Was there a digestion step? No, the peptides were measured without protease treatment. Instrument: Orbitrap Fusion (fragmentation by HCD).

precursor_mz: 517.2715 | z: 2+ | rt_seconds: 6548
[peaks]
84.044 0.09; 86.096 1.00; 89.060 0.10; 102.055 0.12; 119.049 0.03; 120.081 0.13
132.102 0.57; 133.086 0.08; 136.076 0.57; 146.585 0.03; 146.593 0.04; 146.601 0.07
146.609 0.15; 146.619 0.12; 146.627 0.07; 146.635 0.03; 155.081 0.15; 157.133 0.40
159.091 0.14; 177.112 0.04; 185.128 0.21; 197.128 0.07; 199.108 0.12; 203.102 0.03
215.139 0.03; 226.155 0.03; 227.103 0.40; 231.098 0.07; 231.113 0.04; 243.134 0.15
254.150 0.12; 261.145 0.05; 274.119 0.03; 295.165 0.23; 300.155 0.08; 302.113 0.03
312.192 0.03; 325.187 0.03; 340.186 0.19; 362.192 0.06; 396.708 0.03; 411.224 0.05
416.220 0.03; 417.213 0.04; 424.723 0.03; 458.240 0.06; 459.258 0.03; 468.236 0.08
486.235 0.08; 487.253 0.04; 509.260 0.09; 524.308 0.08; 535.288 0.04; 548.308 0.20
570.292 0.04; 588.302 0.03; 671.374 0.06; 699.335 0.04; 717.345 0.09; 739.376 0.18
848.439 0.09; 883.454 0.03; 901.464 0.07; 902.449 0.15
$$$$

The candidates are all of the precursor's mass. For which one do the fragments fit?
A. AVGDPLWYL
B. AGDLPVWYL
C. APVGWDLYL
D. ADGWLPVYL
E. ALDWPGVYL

ALDWPGVYL, option E. How many b and y ions match? 4 for A, 4 for B, 5 for C, 4 for D and 7 for E.

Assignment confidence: almost certain, 99%
Assignments:
mz,ion
86.096,L/I immonium
132.102,y1+
136.076,Y immonium
155.081,internal PG
157.133,a2+
159.091,W immonium
185.128,b2+
254.150,internal PGV
274.119,internal DW-CO
295.165,y2+
300.155,b3+
302.113,internal DW
417.213,internal PGVY
458.240,a4+
486.235,b4+
548.308,y5+
739.376,b7+
Likely co-fragmented peptide: ALPEIFTEL/2 at m/z 516.78, with y2+ 261.145, y3+ 362.192, b4+ 411.224, y4+ 509.260, b5+ 524.308, b6+ 671.374, y7+ 848.439, b8+ 901.464